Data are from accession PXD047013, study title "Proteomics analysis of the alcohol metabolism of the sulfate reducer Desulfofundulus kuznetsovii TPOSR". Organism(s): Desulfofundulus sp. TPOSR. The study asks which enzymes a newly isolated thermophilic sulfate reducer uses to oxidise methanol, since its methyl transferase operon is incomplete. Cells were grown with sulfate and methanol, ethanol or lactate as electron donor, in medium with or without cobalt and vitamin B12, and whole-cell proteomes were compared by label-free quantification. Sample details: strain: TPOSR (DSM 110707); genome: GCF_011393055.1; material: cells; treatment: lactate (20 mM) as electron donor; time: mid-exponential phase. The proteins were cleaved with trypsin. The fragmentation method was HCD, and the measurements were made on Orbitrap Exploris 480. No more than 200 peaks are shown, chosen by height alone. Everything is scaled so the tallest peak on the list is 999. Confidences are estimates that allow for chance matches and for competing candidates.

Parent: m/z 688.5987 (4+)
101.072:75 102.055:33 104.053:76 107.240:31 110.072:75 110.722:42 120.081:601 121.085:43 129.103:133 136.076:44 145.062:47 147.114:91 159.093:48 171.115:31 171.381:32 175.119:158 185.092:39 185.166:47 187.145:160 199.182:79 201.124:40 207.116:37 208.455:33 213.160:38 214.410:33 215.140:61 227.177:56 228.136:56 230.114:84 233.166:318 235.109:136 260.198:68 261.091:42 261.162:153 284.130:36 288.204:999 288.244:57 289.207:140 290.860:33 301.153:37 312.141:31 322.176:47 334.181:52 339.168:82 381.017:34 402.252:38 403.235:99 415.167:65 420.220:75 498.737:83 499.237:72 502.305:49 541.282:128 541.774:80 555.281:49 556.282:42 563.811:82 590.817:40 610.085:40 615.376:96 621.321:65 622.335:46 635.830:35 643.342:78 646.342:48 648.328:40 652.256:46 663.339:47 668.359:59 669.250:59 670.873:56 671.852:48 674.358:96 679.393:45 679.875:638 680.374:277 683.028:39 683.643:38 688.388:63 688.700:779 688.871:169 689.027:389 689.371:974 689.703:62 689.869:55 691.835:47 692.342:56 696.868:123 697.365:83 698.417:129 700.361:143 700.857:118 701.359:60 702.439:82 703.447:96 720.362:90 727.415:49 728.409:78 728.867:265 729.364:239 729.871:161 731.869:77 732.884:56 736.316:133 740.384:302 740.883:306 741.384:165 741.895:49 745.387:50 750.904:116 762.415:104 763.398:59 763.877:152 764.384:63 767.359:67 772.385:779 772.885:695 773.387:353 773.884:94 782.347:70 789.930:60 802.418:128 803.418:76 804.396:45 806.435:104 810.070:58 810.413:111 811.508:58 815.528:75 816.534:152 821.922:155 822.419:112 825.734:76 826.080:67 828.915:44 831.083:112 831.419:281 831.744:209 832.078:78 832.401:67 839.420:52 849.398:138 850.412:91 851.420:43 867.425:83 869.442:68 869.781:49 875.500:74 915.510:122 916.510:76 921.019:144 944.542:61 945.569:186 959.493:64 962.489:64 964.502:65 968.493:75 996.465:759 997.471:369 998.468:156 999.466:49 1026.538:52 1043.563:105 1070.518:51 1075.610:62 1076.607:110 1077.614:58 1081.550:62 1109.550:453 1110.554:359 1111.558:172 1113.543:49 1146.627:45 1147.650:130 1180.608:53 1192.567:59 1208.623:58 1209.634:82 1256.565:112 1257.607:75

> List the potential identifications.
FLMDRGFELVSGGTDNHLM[+15.9949]LVDLR (confidence 0.99)

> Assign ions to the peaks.
E immonium = 102.06, M immonium = 104.05, H immonium = 110.07, F immonium = 120.08, F immonium 13C = 121.09, int SG = 145.06, y1 = 175.12, int LV-CO = 185.17, int LV = 213.16, a2 = 233.17, b2 = 261.16, y2 = 288.20, y2 13C = 289.21, y3 = 403.24, b8++ = 498.74, b8++ 13C = 499.24, y4 = 502.31, b9++ = 555.28, y9++ = 563.81, y5 = 615.38, y10++ = 621.32, b11++ = 648.33, b5 = 663.34, y12-CH4SO++ = 668.36, y11++ = 671.85, y12-NH3++ = 691.84, y12-NH3++ 13C = 692.34, y13-CH4SO++ = 696.87, y13-CH4SO++ 13C = 697.37, y12++ = 700.36, y12++ 13C = 700.86, y12++ 13C2 = 701.36, b6 = 720.36, y13++ = 728.87, y13++ 13C = 729.36, y13++ 13C2 = 729.87, y14-CH4SO++ = 740.38, y14-CH4SO++ 13C = 740.88, y14-CH4SO++ 13C2 = 741.38, y6-NH3 = 745.39, y6 = 762.42, y14-NH3++ = 763.88, y14-NH3++ 13C = 764.38, y14++ = 772.39, y14++ 13C = 772.89, y14++ 13C2 = 773.39, y14++ 13C3 = 773.88, b15-H2O++ = 804.40, y7-CH4SO = 811.51, y15++ = 821.92, y15++ 13C = 822.42, y22+++ = 831.08, y22+++ 13C = 831.42, b7-H2O = 849.40, b7 = 867.43, y16-H2O++ = 869.44, y7 = 875.50, b8 = 996.47, b8 13C = 997.47, b8 13C2 = 998.47, b8 13C3 = 999.47, a9 = 1081.55, b9 = 1109.55, b9 13C = 1110.55, b9 13C2 = 1111.56, y21++ = 1180.61, b10 = 1208.62, b10 13C = 1209.63
Probable co-eluting peptide: QTAMELTIEVLK (2+, m/z 688.38): y1 = 147.11, b2 = 230.11, y2 = 260.20, b3 = 301.15, y6 = 702.44, y7 = 815.53, y9 = 1075.61